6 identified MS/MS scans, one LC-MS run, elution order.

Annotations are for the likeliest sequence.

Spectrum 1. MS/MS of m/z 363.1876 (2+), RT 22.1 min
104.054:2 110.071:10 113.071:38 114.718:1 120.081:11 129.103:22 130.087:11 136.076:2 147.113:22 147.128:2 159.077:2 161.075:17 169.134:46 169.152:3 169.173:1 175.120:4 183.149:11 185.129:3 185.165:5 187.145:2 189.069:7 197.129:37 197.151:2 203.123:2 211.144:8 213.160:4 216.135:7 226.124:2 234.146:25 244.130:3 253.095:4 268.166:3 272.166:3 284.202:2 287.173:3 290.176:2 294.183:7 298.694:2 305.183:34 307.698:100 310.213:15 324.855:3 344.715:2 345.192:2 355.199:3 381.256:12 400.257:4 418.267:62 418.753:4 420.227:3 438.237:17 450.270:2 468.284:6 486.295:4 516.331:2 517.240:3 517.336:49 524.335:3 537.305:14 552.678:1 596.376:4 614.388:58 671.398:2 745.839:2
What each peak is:
147.113 → y1 +K
294.183 → y2 +F
438.237 → y4 +GS
537.305 → y5 +V
189.069 → b2 +GM
129.103 → y1-H2O
130.087 → y1-NH3
420.227 → y4-H2O
161.075 → a2
104.054 → imm. M
120.081 → imm. F
Sequence: GMVGSFK
Confidence: high, 90%
Competing matches: none
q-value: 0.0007
Stretches of unproven order: G1-M2, G4-S5

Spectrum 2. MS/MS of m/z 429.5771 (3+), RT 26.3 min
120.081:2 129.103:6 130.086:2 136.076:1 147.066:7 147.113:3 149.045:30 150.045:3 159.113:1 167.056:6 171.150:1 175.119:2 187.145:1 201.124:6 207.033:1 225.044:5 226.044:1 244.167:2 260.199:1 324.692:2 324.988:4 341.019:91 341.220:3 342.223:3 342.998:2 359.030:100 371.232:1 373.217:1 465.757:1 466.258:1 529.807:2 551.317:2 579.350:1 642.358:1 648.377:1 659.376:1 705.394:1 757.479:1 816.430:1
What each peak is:
147.113 → y1 +K
260.199 → y2 +L
551.317 → y4 +YQ
648.377 → y5 +P
324.692 → y5^2+
705.394 → y6 +G
465.757 → y8^2+ +PQ
529.807 → y9^2+ +K
129.103 → y1-H2O
130.086 → y1-NH3
371.232 → y3-NH3
816.430 → y7-NH3
201.124 → a2
136.076 → imm. Y
466.258 → y8^2+ M+1
Sequence: DLKPQGPYQLK
Confidence: high, 90%
Competing matches: none
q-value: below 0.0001
Stretches of unproven order: D1-L2, P4-Q5, Y8-Q9

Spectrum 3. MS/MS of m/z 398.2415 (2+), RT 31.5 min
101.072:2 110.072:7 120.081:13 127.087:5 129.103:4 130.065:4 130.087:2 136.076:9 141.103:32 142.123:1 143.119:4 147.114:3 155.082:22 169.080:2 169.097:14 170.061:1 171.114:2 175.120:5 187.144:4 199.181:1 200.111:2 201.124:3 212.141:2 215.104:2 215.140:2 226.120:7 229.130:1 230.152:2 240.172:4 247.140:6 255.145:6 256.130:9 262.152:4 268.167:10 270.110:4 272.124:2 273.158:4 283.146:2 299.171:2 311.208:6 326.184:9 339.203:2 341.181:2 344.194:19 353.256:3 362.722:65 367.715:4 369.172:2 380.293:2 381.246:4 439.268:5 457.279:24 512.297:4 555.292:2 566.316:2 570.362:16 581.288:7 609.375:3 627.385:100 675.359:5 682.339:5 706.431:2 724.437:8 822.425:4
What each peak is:
147.114 → y1 +K
457.279 → y4 +VNP
171.114 → b2 +LG
268.167 → b3 +P
339.203 → b4 +A
129.103 → y1-H2O
130.087 → y1-NH3
341.181 → y3-NH3
439.268 → y4-H2O
143.119 → a2
240.172 → a3
311.208 → a4
Sequence: LGPAVNPK
Confidence: high, 85%
Competing matches: something else [very low, 15%]
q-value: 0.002
Stretches of unproven order: L1-G2, V5-P7

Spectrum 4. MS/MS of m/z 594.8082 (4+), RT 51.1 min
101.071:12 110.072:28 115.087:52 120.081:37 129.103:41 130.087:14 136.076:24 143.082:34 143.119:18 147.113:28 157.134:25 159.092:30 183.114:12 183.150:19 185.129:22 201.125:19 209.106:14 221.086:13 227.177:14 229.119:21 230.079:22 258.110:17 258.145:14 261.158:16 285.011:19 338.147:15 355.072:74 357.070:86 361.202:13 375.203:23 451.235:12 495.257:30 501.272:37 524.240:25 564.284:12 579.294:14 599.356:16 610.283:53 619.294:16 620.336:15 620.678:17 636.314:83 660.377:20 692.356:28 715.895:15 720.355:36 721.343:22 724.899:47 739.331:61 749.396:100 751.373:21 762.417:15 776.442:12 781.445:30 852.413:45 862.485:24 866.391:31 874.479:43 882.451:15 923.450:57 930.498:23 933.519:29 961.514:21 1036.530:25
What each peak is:
147.113 → y1 +K
501.272 → y4 +PEQ
660.377 → y11^2+
724.899 → y12^2+ +E
781.445 → y13^2+ +L
874.479 → y14^2+ +W
143.082 → b2 +AA
258.110 → b3 +D
129.103 → y1-H2O
130.087 → y1-NH3
258.145 → y2-NH3
715.895 → y12-H2O^2+
115.087 → a2
101.071 → imm. Q
110.072 → imm. H
159.092 → imm. W
Sequence: AADNEQWLETLRPITHPEQK
Confidence: high, 90%
Competing matches: none
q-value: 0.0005
Stretches of unproven order: N4-Q6, T10-H16, P17-Q19

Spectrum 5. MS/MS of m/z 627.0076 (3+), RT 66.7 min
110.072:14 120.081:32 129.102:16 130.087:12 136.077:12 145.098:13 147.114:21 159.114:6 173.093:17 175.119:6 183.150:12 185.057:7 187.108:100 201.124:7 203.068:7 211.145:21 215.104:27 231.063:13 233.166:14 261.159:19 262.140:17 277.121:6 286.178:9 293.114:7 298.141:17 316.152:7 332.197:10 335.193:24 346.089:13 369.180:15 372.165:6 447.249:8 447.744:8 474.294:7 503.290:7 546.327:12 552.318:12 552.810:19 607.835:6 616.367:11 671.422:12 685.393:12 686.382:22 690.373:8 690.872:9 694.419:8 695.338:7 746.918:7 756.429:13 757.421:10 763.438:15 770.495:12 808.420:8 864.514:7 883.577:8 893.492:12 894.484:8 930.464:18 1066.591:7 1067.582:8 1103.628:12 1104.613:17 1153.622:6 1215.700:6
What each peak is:
147.114 → y1 +K
262.140 → y2 +D
474.294 → y4 +VI
685.393 → y6 +PN
756.429 → y7 +A
893.492 → y8 +H
447.249 → y8^2+
1103.628 → y10 +PL
552.318 → y10^2+
690.373 → y12^2+ +FE
746.918 → y13^2+ +I
215.104 → b2 +DV
316.152 → b3 +T
129.102 → y1-H2O
130.087 → y1-NH3
607.835 → y11-H2O^2+
298.141 → b3-H2O
369.180 → b4-H2O
187.108 → a2
145.098 → int. TA-CO
173.093 → int. TA
183.150 → int. PL-CO
201.124 → int. VT
211.145 → int. PL
233.166 → int. IF-CO
261.159 → int. IF
277.121 → int. FE
286.178 → int. TAI
332.197 → int. AIF
110.072 → imm. H
120.081 → imm. F
690.872 → y12^2+ M+1
Sequence: DVTAIFEPLHAPNVIDK
Confidence: very high, 99%
Competing matches: none
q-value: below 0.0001
Stretches of unproven order: D1-V2, F6-E7, P8-L9, P12-N13, V14-I15

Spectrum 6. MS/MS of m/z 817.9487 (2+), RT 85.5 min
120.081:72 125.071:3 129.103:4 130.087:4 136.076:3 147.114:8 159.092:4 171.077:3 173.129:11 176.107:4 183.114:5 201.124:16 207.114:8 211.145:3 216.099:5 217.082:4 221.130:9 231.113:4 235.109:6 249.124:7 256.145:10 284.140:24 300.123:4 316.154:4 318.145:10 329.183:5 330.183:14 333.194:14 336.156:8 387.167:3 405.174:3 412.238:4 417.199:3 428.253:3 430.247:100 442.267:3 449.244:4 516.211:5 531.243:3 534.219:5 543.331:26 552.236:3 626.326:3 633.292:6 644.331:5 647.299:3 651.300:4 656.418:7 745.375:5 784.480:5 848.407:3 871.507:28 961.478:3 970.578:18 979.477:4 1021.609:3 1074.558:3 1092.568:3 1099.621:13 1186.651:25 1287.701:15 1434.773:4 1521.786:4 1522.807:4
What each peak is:
147.114 → y1 +K
333.194 → y2 +W
430.247 → y3 +P
543.331 → y4 +L
656.418 → y5 +I
784.480 → y6 +Q
871.507 → y7 +S
970.578 → y8 +V
1099.621 → y9 +E
1186.651 → y10 +S
1287.701 → y11 +T
1434.773 → y12 +F
201.124 → b2 +IS
449.244 → b4 +FT
979.477 → b9
1092.568 → b10 +I
129.103 → y1-H2O
130.087 → y1-NH3
412.238 → y3-H2O
183.114 → b2-H2O
330.183 → b3-H2O
1074.558 → b10-H2O
173.129 → a2
207.114 → int. SF-CO
211.145 → int. LP
216.099 → int. SQ
217.082 → int. SE
221.130 → int. FT-CO
231.113 → int. FT-H2O
235.109 → int. SF
249.124 → int. FT
256.145 → int. PW-CO
284.140 → int. PW
316.154 → int. SEV
318.145 → int. SFT-H2O
329.183 → int. SQI
336.156 → int. SFT
417.199 → int. TSEV
428.253 → int. VSQI
442.267 → int. SQIL
120.081 → imm. F
159.092 → imm. W
Sequence: ISFTSEVSQILPWK
Confidence: very high, 99%
Competing matches: none
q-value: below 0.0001
Stretches of unproven order: I1-S2

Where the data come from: This one is from Saccharomyces cerevisiae. Protein digestion was performed with trypsin. The fragmentation method was HCD.